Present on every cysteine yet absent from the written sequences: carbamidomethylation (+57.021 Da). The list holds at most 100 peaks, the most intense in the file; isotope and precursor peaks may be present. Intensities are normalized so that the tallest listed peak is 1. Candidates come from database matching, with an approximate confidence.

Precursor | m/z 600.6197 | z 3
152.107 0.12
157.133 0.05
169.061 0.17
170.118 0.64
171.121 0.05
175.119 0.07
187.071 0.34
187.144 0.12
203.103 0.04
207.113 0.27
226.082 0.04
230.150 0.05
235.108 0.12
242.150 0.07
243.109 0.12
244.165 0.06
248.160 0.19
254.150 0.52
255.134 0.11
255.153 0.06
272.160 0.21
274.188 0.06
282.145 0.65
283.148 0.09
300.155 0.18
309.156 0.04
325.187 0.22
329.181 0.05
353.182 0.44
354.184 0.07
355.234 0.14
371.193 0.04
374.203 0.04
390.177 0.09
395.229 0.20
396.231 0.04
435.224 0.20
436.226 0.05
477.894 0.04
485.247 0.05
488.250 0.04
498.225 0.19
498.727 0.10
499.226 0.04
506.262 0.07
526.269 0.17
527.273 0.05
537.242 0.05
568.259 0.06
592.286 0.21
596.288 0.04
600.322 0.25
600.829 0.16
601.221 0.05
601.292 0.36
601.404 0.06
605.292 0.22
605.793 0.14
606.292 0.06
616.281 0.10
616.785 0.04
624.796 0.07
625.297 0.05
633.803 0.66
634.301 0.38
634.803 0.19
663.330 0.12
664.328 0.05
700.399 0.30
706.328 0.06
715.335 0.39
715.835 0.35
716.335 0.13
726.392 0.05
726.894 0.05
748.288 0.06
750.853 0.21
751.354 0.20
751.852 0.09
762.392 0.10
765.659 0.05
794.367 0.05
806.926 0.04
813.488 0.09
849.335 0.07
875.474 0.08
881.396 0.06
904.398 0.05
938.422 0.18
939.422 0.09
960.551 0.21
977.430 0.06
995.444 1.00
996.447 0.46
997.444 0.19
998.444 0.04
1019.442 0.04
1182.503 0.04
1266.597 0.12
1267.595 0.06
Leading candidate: EGIAYGK(+86.04)GGSMHMFTK
Probability: 90%
Mods: hydroxyisobutyrylation on K7; Monoisotopic mass: 1798.8382 Da; Mass error: -0.5 ppm; Explained intensity: 65%; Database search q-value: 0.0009; Residues the ladder does not order: E1-G2, T15-K16
Peaks accounted for: 169.061 -> b(2)-H2O | 187.071 -> b(2) | 207.113 -> int AY-CO | 230.150 -> y(2)-H2O | 235.108 -> int AY | 242.150 -> int GIA | 248.160 -> y(2) | 272.160 -> a(3) | 282.145 -> b(3)-H2O | 283.148 -> b(3)-H2O iso1 | 300.155 -> b(3) | 329.181 -> int GK(+86.04)G | 353.182 -> b(4)-H2O | 354.184 -> b(4)-H2O iso1 | 371.193 -> b(4) | 395.229 -> y(3) | 396.231 -> y(3) iso1 | 435.224 -> int YGK(+86.04) | 436.226 -> int YGK(+86.04) iso1 | 498.225 -> y(9)++ | 498.727 -> y(9)++ iso1 | 499.226 -> y(9)++ iso2 | 506.262 -> int AYGK(+86.04) | 526.269 -> y(4) | 527.273 -> y(4) iso1 | 596.288 -> y(10)-H2O++ | 605.292 -> y(10)++ | 605.793 -> y(10)++ iso1 | 606.292 -> y(10)++ iso2 | 624.796 -> y(11)-H2O++ | 625.297 -> y(11)-H2O++ iso1 | 633.803 -> y(11)++ | 634.301 -> y(11)++ iso1 | 634.803 -> y(11)++ iso2 | 663.330 -> y(5) | 664.328 -> y(5) iso1 | 706.328 -> y(12)-H2O++ | 715.335 -> y(12)++ | 715.835 -> y(12)++ iso1 | 716.335 -> y(12)++ iso2 | 750.853 -> y(13)++ | 751.354 -> y(13)++ iso1 | 751.852 -> y(13)++ iso2 | 794.367 -> y(6) | 881.396 -> y(7) | 938.422 -> y(8) | 939.422 -> y(8) iso1 | 977.430 -> y(9)-H2O | 995.444 -> y(9) | 996.447 -> y(9) iso1 | 997.444 -> y(9) iso2 | 998.444 -> y(9) iso3 | 1266.597 -> y(11) | 1267.595 -> y(11) iso1

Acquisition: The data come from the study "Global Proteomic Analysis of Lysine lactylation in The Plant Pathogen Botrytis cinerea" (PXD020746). Sample conditions: organism: Botrytis cinerea; strain: B05.10; material: mycelium; genotype: wild type; medium: YEPD; extract: anti-lactyllysine enriched tryptic peptides. The peptides result from digestion with trypsin. Run on Q Exactive HF, fragmented with HCD.